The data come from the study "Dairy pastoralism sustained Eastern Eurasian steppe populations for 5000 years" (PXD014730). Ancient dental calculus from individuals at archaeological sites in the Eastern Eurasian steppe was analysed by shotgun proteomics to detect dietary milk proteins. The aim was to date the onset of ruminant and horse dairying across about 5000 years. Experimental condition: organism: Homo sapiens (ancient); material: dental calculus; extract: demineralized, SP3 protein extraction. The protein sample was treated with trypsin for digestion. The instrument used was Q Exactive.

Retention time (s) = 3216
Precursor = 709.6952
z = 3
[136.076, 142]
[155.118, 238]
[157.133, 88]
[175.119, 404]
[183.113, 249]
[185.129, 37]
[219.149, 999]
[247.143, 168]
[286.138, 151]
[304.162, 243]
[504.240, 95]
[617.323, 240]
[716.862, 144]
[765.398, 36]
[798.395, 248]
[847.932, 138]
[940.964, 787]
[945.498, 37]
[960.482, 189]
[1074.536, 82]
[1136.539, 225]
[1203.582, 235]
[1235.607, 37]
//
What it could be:
  FVGEVYTKEEAEKLAEER (confident, 99%)
PTMs: none; Molecular formula: C94H147N23O33; Mass error: +5.0 ppm; Matched intensity: 81%; Bonds covered: 11 of 17; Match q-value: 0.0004; Residues the ladder does not order: F1-V2, E4-V5, T7-K8, A11-K13
Ions assigned:
- 136.076: imm Y
- 157.133: internal-LA-CO
- 175.119: y1
- 185.129: internal-LA
- 219.149: a2
- 247.143: b2
- 286.138: internal-VGE
- 304.162: b3
- 504.240: y4
- 617.323: y5
- 716.862: y12 2+
- 798.395: y13 2+
- 847.932: b15 2+
- 940.964: y16 2+
- 945.498: y8
- 1074.536: y9
- 1203.582: y10